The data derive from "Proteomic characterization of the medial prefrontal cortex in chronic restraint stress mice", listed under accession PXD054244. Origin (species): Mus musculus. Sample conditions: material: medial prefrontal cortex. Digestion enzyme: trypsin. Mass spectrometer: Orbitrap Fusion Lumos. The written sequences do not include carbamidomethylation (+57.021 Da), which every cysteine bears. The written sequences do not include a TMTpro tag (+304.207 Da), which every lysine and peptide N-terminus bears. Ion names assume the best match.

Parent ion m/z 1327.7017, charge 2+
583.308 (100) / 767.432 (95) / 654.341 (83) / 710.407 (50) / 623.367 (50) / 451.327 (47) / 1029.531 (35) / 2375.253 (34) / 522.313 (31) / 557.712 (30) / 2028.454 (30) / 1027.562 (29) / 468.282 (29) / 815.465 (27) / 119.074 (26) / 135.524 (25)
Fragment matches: y1+ +K at 451.33, y3+ +GD at 623.37, y4+ +S at 710.41, b1+ +Y at 468.28, b2+ +D at 583.31, b3+ +A at 654.34, b4+ +I at 767.43, b6+ +FD at 1029.53
Peptide call: YDAIFDSLSPVDGFLSGDK
Estimated probability: 99%
Mods: only the fixed ones
Elemental formula: C109[13C]14H186N22[15N]4O38
Share of listed intensity explained: 68%
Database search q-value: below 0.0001
Species: Mus musculus
Observed mass: 2653.389 Da